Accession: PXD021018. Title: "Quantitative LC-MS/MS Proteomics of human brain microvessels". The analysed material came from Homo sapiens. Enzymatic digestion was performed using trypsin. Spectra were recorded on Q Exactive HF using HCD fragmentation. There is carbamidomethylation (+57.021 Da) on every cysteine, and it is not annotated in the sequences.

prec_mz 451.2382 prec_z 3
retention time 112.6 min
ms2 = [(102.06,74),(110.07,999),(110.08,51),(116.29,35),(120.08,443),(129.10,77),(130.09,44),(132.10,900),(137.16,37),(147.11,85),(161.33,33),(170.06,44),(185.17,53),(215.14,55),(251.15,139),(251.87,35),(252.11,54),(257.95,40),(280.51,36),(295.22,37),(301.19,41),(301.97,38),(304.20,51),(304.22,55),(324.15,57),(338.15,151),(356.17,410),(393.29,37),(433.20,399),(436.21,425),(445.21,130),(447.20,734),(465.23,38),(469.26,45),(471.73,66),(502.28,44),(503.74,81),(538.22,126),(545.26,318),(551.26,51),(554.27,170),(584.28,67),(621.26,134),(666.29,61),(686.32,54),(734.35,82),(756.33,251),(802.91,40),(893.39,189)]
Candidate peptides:
1. FAHIDGDHLTLL | 0.99
Mods: none
Theoretical neutral mass: 1350.6932 Da
Precursor mass error: -0.3 ppm
Backbone bonds with an ion: 8 of 11
Taxon: Homo sapiens
Specificity: one end was not made by the enzyme
Order taken from the database: F1-H3, G6-D7
Peak assignments:
immonium H	110.07
immonium F	120.08
y(1)	132.10
int. LT	215.14
int. HI	251.15
b(3)	356.17
b(8)++	447.20
b(4)	469.26
b(9)++	503.74
b(10)-H2O++	545.26
b(10)++	554.27
b(5)	584.28
b(7)	756.33
b(8)	893.39